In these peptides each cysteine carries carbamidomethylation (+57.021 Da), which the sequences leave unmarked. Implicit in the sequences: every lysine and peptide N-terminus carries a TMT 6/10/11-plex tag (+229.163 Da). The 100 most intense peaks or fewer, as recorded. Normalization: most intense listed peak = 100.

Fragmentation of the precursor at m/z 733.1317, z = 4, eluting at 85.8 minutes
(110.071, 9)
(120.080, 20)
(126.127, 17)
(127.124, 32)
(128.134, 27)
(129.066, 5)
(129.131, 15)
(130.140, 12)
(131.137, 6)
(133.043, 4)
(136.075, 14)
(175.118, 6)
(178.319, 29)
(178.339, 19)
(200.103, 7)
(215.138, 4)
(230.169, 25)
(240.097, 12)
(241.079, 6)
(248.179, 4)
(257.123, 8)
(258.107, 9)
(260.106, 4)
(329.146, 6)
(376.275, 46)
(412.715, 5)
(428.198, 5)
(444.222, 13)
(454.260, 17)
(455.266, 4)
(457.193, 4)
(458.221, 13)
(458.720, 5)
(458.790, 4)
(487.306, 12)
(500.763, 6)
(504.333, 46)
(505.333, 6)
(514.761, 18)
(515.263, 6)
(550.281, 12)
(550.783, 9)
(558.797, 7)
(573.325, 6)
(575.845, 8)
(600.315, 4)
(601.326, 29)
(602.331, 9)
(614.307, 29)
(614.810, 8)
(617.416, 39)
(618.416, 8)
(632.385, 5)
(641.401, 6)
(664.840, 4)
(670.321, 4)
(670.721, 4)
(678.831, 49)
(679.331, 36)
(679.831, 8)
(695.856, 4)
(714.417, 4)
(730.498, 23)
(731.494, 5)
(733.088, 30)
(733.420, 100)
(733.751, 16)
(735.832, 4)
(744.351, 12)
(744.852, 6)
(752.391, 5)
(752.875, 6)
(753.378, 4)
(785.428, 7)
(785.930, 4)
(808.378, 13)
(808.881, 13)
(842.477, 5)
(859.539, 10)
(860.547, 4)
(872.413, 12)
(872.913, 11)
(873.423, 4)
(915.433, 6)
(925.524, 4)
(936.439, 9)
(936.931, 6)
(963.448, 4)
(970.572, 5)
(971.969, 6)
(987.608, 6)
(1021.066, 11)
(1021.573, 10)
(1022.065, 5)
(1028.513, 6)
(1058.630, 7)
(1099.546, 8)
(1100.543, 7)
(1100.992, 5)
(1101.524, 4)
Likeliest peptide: SHFPGCLAQEMQQQAQELLQK
Assignment confidence: high
PTMs: only the fixed ones
Calculated mass: 2928.4992 Da
Precursor error: -0.5 ppm
Matched intensity: 67%
Backbone bonds with an ion: 17 of 20
Protein: Gem-associated protein 5 (GEMIN5, Q8TEQ6)
Position in protein: 1472-1492
Taxon: Homo sapiens
Order not fixed by the main ion series: S1-H2, P4-C6
Peaks accounted for: 678.831 (b10++); 504.333 (y2+); 376.275 (y1+); 617.416 (y3+); 679.331 (b10++ iso1); 127.124 (tag reporter); 614.307 (b9++); 601.326 (b3+); 128.134 (tag reporter); 230.169 (cleaved tag); 730.498 (y4+); 120.080 (imm(F)); 514.761 (b7++); 454.260 (b2+); 126.127 (tag reporter); 129.131 (tag reporter); 458.221 (b6++); 808.378 (b12++); 808.881 (b12++ iso1); 487.306 (y2-NH3+); 744.351 (b11++); 872.413 (b13++); 240.097 (internal QE-H2O); 130.140 (tag reporter); 550.281 (b8++); 872.913 (b13++ iso1); 859.539 (y5+); 602.331 (b3+ iso1); 550.783 (b8++ iso1); 110.071 (imm(H)); 936.439 (b14++); 258.107 (internal QE); 679.831 (b10++ iso2); 257.123 (internal QQ); 614.810 (b9++ iso1); 1099.546 (b8+); 618.416 (y3+ iso1); 1058.630 (y7+); 1100.543 (b8+ iso1); 200.103 (internal AQ); 744.852 (b11++ iso1); 131.137 (tag reporter); 515.263 (b7++ iso1); 505.333 (y2+ iso1); 915.433 (b6+); 971.969 (b15++); 1028.513 (b7+); 987.608 (y6+); 329.146 (internal AQE); 970.572 (y6-NH3+); 458.720 (b6++ iso1); 428.198 (internal PGCL); 455.266 (b2+ iso1); 670.321 (b10-NH3++); 735.832 (b11-NH3++); 133.043 (imm(C(cam))); 963.448 (b15-NH3++); 860.547 (y5+ iso1); 260.106 (internal MQ)

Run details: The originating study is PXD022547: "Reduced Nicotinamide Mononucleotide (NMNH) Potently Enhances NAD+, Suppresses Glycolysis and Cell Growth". The analysed material came from Homo sapiens. The sample: material: cultured cells. Proteins were subjected to digestion with trypsin. Spectra were acquired by HCD fragmentation; the instrument was Orbitrap Fusion Lumos.